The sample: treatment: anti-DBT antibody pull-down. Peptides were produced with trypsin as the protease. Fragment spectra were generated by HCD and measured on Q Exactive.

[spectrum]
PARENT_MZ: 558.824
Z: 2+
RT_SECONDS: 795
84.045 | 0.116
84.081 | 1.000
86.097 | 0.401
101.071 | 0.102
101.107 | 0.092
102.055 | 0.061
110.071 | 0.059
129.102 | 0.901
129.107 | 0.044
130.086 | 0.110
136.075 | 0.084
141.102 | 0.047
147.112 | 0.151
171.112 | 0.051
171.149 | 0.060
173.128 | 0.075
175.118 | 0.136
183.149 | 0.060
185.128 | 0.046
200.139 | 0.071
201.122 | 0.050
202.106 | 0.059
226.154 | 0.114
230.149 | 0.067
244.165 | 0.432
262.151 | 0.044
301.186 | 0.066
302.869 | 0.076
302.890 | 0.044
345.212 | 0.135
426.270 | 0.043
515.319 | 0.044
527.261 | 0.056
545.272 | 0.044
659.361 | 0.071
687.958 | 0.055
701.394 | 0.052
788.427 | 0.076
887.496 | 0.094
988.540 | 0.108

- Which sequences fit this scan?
  KTVSWAVTPK (0.99)

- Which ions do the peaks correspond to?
  84.081: imm. K-NH3
129.102: y1-H2O
244.165: y2
147.112: y1
345.212: y3
226.154: y2-H2O
130.086: y1-NH3
988.540: y9
887.496: y8
101.107: a1
788.427: y7
230.149: b2
701.394: y6
515.319: y5
426.270: y4-H2O

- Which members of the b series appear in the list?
  b2.